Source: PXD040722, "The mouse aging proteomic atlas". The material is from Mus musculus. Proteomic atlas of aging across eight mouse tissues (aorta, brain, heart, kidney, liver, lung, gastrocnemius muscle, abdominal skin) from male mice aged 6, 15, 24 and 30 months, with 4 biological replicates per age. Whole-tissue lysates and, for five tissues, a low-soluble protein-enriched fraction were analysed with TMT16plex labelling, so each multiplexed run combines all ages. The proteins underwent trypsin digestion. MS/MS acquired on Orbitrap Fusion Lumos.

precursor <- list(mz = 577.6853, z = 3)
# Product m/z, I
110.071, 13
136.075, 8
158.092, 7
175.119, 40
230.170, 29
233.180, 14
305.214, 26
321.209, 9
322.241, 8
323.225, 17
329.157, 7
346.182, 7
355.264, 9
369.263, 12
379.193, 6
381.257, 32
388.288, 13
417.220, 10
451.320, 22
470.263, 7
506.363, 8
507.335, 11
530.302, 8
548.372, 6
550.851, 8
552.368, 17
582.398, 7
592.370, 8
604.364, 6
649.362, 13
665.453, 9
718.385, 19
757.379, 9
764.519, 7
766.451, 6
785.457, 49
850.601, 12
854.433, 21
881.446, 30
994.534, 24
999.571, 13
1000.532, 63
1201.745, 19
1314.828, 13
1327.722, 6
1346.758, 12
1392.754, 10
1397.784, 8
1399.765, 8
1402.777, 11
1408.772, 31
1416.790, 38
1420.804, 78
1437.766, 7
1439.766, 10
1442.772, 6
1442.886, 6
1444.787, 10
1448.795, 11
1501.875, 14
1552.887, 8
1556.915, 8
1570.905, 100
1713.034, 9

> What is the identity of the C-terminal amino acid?
Arginine, i.e. R.

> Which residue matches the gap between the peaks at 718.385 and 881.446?
The spacing comes out at 163.061. That corresponds to tyrosine (Y), residue mass 163.063.

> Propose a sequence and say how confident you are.
(tmtpro)-K(tmtpro)IYSTLAGNR (confidence 0.99)

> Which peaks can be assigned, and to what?
136.08 = imm(Y) | 158.09 = y1-NH3+ | 175.12 = y1+ | 305.21 = whole tag | 329.16 = y3-NH3+ | 346.18 = y3+ | 369.26 = b1++ | 417.22 = y4+ | 507.34 = b3++ | 530.30 = y5+ | 550.85 = b4++ | 592.37 = b5-H2O++ | 718.39 = y7+ | 850.60 = b2+ | 881.45 = y8+ | 994.53 = y9+ | 1201.75 = b5+ | 1314.83 = b6+ | 1442.89 = b8+ | 1556.92 = b9+

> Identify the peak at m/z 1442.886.
m/z 1442.886 is assigned as b8+, that is, the first 8 residues (KIYSTLAG), charge 1+.

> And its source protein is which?
Electrogenic aspartate/glutamate antiporter SLC25A13, mitochondrial (Slc25a13, Q9QXX4), residues 235 to 244.

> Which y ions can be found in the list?
y1, y3, y4, y5, y7, y8 and y9.

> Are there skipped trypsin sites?
1 skipped, after K1.